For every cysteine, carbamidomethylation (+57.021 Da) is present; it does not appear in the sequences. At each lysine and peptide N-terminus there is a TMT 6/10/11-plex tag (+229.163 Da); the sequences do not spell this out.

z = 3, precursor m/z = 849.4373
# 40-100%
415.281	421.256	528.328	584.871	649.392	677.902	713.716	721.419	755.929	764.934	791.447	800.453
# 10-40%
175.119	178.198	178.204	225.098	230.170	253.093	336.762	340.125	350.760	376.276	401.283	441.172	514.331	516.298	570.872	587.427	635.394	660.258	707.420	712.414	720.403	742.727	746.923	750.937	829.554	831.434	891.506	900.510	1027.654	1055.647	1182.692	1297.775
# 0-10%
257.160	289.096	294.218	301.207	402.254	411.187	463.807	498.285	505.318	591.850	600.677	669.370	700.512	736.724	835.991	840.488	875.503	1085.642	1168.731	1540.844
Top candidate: KIEPELEGSSAVTSHDSSTN (very strong)
PTMs: only the fixed ones
Monoisotopic mass: 2545.2913 Da
Precursor error: -0.5 ppm
Bond coverage: 13 of 19
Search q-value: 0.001
From protein: Glucose-6-phosphate isomerase (Gpi, P06745)
Position in protein: 524-543
Species: Mus musculus
Termini: one end was not made by the enzyme
Residues the ladder does not order: V12-T13, H15-N20
Peak annotations:
| m/z | ion |
|---|---|
| 660.258 | y6 |
| 587.427 | b1 |
| 294.218 | b1 2+ |
| 700.512 | b2 |
| 350.760 | b2 2+ |
| 829.554 | b3 |
| 415.281 | b3 2+ |
| 463.807 | b4 2+ |
| 1055.647 | b5 |
| 528.328 | b5 2+ |
| 1168.731 | b6 |
| 584.871 | b6 2+ |
| 1297.775 | b7 |
| 649.392 | b7 2+ |
| 677.902 | b8 2+ |
| 721.419 | b9 2+ |
| 764.934 | b10 2+ |
| 800.453 | b11 2+ |
| 900.510 | b13 2+ |
| 712.414 | b9-H2O 2+ |
| 755.929 | b10-H2O 2+ |
| 791.447 | b11-H2O 2+ |
| 891.506 | b13-H2O 2+ |
| 1027.654 | a5 |
| 225.098 | internal SH |
| 253.093 | internal HD |
| 340.125 | internal SHD |
| 441.172 | internal TSHD |
| 230.170 | tag ion |

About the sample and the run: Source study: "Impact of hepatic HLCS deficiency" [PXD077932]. The material is from Mus musculus. Sample conditions: run type: fraction series; material: liver; genotype: Hlcs floxed; time: 24 h fasted; tmt mix: eGFP-injected control and iCre-injected Hlcs liver knockout; fraction: 15. enzyme=trypsin. Fragmentation was carried out by HCD, with Orbitrap Fusion Lumos as the instrument.